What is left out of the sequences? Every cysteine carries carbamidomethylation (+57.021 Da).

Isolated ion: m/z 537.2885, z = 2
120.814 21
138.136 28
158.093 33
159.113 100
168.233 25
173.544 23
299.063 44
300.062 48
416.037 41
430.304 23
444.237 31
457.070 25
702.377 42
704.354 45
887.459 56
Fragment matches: 702.377 = y6, 887.459 = y8, 444.237 = y8²⁺, 158.093 = y1-NH3, 159.113 = a2
Sequence: SVNASSPQKR
Confidence: toss-up
Measured neutral mass: 1072.562 Da

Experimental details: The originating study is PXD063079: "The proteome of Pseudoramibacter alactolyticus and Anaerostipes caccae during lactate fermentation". Organisms in this study: Anaerostipes caccae and Pseudoramibacter alactolyticus. Sample conditions: material: cells; time: mid-exponential phase. Protein cleavage by trypsin. Fragmentation was carried out by HCD, with Q Exactive as the instrument.